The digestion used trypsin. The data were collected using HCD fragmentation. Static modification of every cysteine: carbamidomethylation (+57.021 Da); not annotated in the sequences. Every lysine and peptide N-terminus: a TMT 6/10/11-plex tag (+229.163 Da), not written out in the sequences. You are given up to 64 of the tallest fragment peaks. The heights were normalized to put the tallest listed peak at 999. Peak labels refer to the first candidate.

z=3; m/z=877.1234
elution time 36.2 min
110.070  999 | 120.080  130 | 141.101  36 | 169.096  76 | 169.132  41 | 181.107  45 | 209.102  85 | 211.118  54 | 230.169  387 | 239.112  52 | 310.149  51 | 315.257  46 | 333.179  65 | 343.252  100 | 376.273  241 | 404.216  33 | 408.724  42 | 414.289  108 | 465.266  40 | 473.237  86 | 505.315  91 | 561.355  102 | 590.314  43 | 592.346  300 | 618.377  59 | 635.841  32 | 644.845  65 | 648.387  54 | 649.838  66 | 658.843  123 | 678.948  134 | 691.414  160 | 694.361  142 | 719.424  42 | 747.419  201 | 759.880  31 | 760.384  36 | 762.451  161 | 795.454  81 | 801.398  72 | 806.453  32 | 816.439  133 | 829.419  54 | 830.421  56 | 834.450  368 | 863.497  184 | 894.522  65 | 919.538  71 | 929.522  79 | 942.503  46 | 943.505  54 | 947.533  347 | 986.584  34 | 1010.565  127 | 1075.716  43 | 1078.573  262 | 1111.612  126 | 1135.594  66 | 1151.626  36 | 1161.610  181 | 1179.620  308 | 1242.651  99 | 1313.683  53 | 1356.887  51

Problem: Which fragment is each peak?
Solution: y1 +K = 376.273, y2 +E = 505.315, y3 +S = 592.346, y4 +V = 691.414, y5 +A = 762.451, y6 +T = 863.497, y7 +F = 1010.565, y8 +T = 1111.612, y9 +M = 1242.651, y10 +A = 1313.683, b1 +L = 343.252, b2 +A = 414.289, b3 +F = 561.355, b4 +G = 618.377, b5 +E = 747.419, b6 +S = 834.450, b7 +L = 947.533, b8 +M = 1078.573, b9 +T = 1179.620, b10(2+) +H = 658.843, b11(2+) +A = 694.361, b12(2+) +M = 759.880, b6-H2O = 816.439, b7-H2O = 929.522, b9-H2O = 1161.610, b10-H2O(2+) = 649.838, b13-H2O(2+) = 801.398, a1 = 315.257, a5 = 719.424, a6 = 806.453, a7 = 919.538, a9 = 1151.626, int. HA-CO = 181.107, int. HA = 209.102, int. TH-CO = 211.118, int. TH = 239.112, int. THA = 310.149, Imm-H = 110.070, Imm-F = 120.080, cleaved tag = 230.169, b12(2+)+i = 760.384

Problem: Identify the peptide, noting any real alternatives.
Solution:
* LAFGESLMTHAMTFTAVSEK, probability 99%

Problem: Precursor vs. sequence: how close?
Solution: Calculated m/z: 877.1305; error: -8.1 ppm.

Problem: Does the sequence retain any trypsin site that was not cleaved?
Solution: It has none.

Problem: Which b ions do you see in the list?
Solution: b1, b2, b3, b4, b5, b6, b7, b8, b9, b10, b11 and b12.